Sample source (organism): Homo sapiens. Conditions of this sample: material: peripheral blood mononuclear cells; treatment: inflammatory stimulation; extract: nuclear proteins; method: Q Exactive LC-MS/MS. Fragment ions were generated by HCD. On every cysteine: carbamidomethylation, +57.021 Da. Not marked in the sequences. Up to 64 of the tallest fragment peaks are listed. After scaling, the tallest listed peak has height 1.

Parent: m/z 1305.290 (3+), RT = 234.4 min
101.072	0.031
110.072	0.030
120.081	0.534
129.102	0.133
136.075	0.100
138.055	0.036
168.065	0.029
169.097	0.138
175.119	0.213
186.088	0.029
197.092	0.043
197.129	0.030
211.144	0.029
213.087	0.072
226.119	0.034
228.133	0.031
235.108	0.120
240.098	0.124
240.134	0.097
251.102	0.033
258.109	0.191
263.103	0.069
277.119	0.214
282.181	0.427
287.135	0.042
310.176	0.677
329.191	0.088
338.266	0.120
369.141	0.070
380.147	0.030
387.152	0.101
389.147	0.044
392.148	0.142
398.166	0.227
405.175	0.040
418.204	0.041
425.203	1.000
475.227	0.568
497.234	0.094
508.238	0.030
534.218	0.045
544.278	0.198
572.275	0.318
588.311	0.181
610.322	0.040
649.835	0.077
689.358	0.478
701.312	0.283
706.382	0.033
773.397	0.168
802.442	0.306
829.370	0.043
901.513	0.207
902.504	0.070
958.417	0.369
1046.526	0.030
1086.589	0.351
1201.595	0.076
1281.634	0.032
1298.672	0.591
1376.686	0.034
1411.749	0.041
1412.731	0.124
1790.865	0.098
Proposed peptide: (+42.01)-VALDFENEMATAASSSSLEKSYELPDGQVITIGNER
Estimated probability: 90%
Modifications: acetylation on the N-terminus
Chemical formula: C167H265N43O63S
Monoisotopic mass: 3912.8575 Da
Intensity explained: 41%
Order taken from the database: V1-A10, T11-E23, P25-D26, G27-Q28, T31-I32, N34-E35
Annotation: 101.07 [Q immonium], 120.08 [F immonium], 136.08 [Y immonium], 175.12 [y1], 287.14 [y2-NH3], 380.15 [int SYE], 392.15 [int DFE], 398.17 [int PDGQ], 418.20 [y3], 475.23 [y4], 497.23 [int PDGQV], 508.24 [int EKSY], 610.32 [int PDGQVI], 649.84 [y12++], 689.36 [y6], 706.38 [y13++], 802.44 [y7], 901.51 [y8], 1086.59 [y10], 1281.63 [y12-NH3], 1298.67 [y12], 1376.69 [y26++], 1411.75 [y13]